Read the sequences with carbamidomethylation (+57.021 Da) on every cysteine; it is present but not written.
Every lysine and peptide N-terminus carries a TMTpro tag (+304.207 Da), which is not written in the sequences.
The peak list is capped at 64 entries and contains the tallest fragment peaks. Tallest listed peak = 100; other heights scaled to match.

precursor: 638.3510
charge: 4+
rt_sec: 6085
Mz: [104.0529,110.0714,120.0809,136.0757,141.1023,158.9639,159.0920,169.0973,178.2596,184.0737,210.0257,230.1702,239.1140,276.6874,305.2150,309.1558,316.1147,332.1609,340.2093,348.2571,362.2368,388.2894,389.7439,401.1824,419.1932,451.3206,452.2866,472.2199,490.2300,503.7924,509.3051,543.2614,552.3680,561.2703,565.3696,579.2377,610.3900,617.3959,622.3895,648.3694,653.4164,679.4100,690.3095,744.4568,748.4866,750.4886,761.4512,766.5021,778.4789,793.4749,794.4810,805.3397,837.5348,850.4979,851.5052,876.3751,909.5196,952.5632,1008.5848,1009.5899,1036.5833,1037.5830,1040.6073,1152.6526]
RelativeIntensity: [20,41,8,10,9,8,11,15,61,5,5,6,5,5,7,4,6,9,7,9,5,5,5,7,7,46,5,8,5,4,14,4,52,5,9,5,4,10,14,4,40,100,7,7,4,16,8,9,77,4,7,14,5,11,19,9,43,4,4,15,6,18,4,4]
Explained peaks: 104.0529 imm M, 120.0809 imm F, 136.0757 imm Y, 141.1023 int. PA-CO, 169.0973 int. PA, 276.6874 y2++, 305.2150 tag ion, 316.1147 int. AED, 332.1609 int. PAY, 362.2368 b1, 419.1932 int. PAYS, 451.3206 y1, 490.2300 int. PAYSA, 509.3051 b2, 552.3680 y2, 561.2703 int. PAYSAA, 622.3895 b3, 653.4164 y3, 679.4100 b4, 748.4866 y4-H2O, 750.4886 a5, 766.5021 y4, 778.4789 b5, 837.5348 y5, 909.5196 b6, 952.5632 y6, 1152.6526 y8
What it could be:
* GFLGVMPAYSAAEDALTTK: secure
PTMs: only the fixed ones
Molecular formula: C103[13C]14H186N22[15N]4O34S
Precursor mass error: +2.1 ppm
Explained intensity: 60%
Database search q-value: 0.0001
From protein: Ketimine reductase mu-crystallin (Crym, O54983)
Position in protein: 57-75

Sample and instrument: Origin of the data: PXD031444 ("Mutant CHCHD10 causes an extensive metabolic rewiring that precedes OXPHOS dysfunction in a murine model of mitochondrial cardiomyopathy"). Organism(s): Mus musculus. The sample: material: heart. Protein cleavage by trypsin. For these measurements the instrument was Orbitrap Fusion Lumos and fragmentation was done by HCD.